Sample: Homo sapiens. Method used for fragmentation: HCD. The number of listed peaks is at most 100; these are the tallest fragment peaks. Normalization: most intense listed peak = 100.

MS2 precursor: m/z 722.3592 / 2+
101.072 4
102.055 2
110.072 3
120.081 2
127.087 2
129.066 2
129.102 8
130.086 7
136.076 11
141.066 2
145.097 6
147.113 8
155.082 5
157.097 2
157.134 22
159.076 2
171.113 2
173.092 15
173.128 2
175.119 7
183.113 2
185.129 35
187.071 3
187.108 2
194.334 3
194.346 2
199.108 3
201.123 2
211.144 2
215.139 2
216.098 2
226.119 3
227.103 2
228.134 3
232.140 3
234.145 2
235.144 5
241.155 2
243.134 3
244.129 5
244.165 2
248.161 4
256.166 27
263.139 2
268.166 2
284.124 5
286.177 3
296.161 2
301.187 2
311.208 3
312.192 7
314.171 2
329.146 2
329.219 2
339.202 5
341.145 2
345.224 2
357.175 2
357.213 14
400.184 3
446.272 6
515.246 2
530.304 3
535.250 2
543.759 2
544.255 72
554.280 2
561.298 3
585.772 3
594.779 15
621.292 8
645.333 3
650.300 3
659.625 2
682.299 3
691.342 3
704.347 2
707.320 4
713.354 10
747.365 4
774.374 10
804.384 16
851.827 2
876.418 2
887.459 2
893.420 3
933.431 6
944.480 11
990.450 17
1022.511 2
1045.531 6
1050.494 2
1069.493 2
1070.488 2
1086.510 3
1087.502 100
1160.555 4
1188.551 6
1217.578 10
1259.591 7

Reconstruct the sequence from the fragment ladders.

Since the precursor at m/z 722.3592 has charge 2+, its neutral mass is 1442.704 Da.

The y ladder begins at 19.018 (water plus a proton) and is read from the C-terminus:
y1 175.119: +156.101 = R
y2 232.140: +57.021 = G
y3 345.224: +113.084 = L/I
y4 446.272: +101.048 = T
y5 561.298: +115.026 = D
y 747.365: +186.067 = a gap consistent with W, or A + D, or E + G
y 804.384: +57.019 = G
y 933.431: +129.047 = E
y 990.450: +57.019 = G
y 1087.502: +97.052 = P
y 1188.551: +101.049 = T
y 1259.591: +71.040 = A
The whole peptide (MH+) lies 184.12 above the last y ion, matching a gap consistent with A + L/I

Stepping through the b ions from the N-terminus, beginning from a proton (1.007):
b2 185.129: +184.122 = a gap consistent with A + L/I
b3 256.166: +71.037 = A
b4 357.213: +101.047 = T

What the steps support is (184.122 Da)ATPGEG(186.067 Da)DTLGR; they leave the rest open. Read L as L or I.

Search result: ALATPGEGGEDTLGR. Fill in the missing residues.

The gap of 184.122 is AL, calculated 184.121.
The gap of 186.067 is GE, calculated 186.064.
Calculated mass 1442.700 Da; observed 1442.704 Da.

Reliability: 99%
Identified fragments: y(1)+ at 175.119 | y(2)+ at 232.140 | y(3)+ at 345.224 | y(4)+ at 446.272 | y(5)+ at 561.298 | y(7)+ at 747.365 | y(8)+ at 804.384 | y(9)+ at 933.431 | y(10)+ at 990.450 | y(11)+ at 1087.502 | y(11)++ at 544.255 | y(12)+ at 1188.551 | y(12)++ at 594.779 | y(13)+ at 1259.591 | b(2)+ at 185.129 | b(3)+ at 256.166 | b(4)+ at 357.213 | y(11)-H2O+ at 1069.493 | y(11)-H2O++ at 535.250 | y(12)-H2O++ at 585.772 | y(13)-H2O++ at 621.292 | b(4)-H2O+ at 339.202 | a(2)+ at 157.134 | a(4)+ at 329.219 | precursor-H2O++ at 713.354 | internal PG-CO at 127.087 | internal AT-CO at 145.097 | internal PG at 155.082 | internal GE-CO at 159.076 | internal LG at 171.113 | internal AT at 173.092 | internal GE at 187.071 | internal TP at 199.108 | internal TL at 215.139 | internal LAT-H2O at 268.166 | internal PGE at 284.124 | internal LAT at 286.177 | internal PGEG at 341.145 | immonium E at 102.055 | y(11)-H2O+ iso1 at 1070.488